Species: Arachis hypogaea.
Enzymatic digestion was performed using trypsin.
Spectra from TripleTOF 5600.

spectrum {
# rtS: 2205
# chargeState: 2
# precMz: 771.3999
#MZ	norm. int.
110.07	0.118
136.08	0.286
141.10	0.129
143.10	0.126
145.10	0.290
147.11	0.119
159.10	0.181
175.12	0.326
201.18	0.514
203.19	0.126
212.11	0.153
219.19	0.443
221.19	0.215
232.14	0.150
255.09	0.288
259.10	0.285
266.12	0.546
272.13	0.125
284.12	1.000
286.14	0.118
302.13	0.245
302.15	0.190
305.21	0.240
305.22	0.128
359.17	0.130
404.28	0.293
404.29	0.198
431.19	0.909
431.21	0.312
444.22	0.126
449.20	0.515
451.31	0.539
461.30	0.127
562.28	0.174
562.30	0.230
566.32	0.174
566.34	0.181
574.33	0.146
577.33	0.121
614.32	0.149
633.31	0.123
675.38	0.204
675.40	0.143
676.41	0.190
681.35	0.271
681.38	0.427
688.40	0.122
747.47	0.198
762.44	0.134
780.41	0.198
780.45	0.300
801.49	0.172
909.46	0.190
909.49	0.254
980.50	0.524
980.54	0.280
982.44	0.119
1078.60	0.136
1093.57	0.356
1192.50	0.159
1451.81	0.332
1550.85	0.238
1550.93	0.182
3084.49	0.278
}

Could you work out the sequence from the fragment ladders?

From precursor m/z 771.3999 and charge 2+, the neutral mass comes to 1540.785 Da.

Beginning at water plus a proton (19.018), read the y ions from the C-terminus:
y1 451.31: +432.29 = K(+304.21)
y2 566.34: +115.03 = D
y3 681.38: +115.04 = D
y4 780.45: +99.07 = V
y5 909.49: +129.04 = E
From the final y ion to the full peptide (MH+): 632.30 = a gap that this step does not resolve

For the b series, read from the N-terminus and start from a proton (1.007):
b ion 302.13: +301.12 = possibly D + W (order not shown)
b ion 449.20: +147.07 = F
b ion 562.30: +113.10 = L/I

The complement of y 909.49 lies 71.01 from b 562.30: A

What the steps support is <gap 301.12>FLAEVDDK[iTRAQ8plex]; they leave the rest open. Any L could be I.

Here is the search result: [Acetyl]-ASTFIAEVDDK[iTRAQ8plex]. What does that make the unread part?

[Acetyl]-AST accounts for the 301.12 gap (calc. 301.127).
Whole peptide: calculated 1540.793 Da, measured 1540.785.

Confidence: almost certain
Ion assignments: b3-H2O (284.12), b3 (302.13), b4-H2O (431.19), b4 (449.20), y1 (451.31), b5 (562.30), y2 (566.34), y3 (681.38), y4-H2O (762.44), y4 (780.45), y5 (909.49)